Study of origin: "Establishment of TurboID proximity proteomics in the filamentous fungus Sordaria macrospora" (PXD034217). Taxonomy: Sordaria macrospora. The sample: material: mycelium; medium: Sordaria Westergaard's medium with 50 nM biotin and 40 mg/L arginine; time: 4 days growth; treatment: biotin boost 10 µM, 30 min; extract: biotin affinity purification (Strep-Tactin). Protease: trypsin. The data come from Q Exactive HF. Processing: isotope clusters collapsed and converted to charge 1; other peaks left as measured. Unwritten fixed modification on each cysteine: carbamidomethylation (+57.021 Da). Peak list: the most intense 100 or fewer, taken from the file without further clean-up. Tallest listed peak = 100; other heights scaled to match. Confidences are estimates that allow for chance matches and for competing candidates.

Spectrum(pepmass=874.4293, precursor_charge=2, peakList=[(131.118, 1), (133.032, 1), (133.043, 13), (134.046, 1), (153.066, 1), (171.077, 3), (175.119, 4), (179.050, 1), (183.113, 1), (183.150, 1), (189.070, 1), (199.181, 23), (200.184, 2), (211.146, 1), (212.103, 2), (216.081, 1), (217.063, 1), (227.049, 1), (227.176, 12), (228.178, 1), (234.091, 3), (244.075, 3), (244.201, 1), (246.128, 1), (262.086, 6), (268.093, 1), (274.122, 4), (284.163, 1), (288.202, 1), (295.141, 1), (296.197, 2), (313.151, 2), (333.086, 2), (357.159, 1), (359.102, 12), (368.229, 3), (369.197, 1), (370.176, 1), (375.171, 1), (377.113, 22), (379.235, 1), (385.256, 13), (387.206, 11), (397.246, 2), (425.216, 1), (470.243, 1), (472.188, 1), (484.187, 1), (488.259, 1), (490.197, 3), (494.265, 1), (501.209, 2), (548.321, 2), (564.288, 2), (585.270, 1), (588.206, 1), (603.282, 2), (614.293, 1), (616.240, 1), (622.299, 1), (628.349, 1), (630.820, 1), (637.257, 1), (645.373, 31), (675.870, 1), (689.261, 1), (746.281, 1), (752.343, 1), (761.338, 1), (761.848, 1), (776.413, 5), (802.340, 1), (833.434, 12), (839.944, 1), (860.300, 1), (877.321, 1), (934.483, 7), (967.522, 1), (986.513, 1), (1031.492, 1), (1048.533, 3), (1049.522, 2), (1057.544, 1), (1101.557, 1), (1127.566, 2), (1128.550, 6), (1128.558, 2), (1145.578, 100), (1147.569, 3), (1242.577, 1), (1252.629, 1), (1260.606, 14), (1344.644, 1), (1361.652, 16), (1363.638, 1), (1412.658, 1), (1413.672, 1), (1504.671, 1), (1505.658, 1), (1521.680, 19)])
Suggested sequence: IICTDPNTGMPYPLR
Posterior probability: 99%
Mods: only the fixed ones
Mass error: +0.4 ppm
Backbone bonds with an ion: 13 of 14
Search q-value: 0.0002
Protein: Biotin carboxylase (SMACR_09567, A0A8S8ZG96)
Residues: 1445-1459
Taxon: Sordaria macrospora
Neutral mass: 1746.844 Da
Stretches of unproven order: none
Peak identities: immonium C(cam) (133.043) | immonium C(cam) isotope (134.046) | y1+ (175.119) | int. PL-CO (183.150) | int. GM (189.070) | a2+ (199.181) | a2+ isotope (200.184) | int. PL (211.146) | int. PN (212.103) | b2+ (227.176) | b2+ isotope (228.178) | int. CT-CO (234.091) | int. CT-H2O (244.075) | int. IC-CO (246.128) | int. CT (262.086) | int. IC (274.122) | y2+ (288.202) | int. PNT-H2O (295.141) | int. PNT (313.151) | int. ICT-H2O (357.159) | int. CTD-H2O (359.102) | y3-NH3+ (368.229) | b3-H2O+ (369.197) | int. ICT (375.171) | int. CTD (377.113) | y3+ (385.256) | b3+ (387.206) | b4-H2O+ (470.243) | b4+ (488.259) | int. ICTD (490.197) | y4+ (548.321) | y10-H2O++ (564.288) | b5-H2O+ (585.270) | b5+ (603.282) | y11-NH3++ (622.299) | y5-NH3+ (628.349) | y5+ (645.373) | y13-H2O++ (752.343) | y6+ (776.413) | y7+ (833.434) | y8+ (934.483) | y9-NH3+ (1031.492) | y9+ (1048.533) | y10-H2O+ (1127.566) | y10-NH3+ (1128.550) | y10+ (1145.578) | y11+ (1260.606) | y12+ (1361.652) | y13+ (1521.680)